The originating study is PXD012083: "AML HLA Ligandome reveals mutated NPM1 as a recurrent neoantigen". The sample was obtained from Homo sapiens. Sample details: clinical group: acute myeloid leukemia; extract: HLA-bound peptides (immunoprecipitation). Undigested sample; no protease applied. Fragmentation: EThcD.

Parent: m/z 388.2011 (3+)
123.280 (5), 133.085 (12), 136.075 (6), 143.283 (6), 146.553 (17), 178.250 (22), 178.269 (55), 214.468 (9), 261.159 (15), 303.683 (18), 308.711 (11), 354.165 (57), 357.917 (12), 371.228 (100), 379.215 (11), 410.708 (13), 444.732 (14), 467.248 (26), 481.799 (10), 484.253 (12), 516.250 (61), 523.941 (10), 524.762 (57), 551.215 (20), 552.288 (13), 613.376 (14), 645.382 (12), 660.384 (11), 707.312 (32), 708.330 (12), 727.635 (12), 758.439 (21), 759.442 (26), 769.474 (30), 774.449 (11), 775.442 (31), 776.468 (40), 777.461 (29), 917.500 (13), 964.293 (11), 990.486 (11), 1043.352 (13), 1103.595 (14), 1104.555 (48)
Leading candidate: DDM[Oxidation]RRLIDL
Probability: 99%
Modifications: oxidation on M3 | Elemental formula: C47H83N15O17S | Mass error: +0.2 ppm | Intensity explained: 32% | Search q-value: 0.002 | Order not shown by the fragments: D1-M3
Peak identities: z5 at 613.376; z6 at 769.474; b8(2+) at 516.250; c4 at 551.215; c5 at 707.312; c5(2+) at 354.165; c6(2+) at 410.708; c7(2+) at 467.248; c8(2+) at 524.762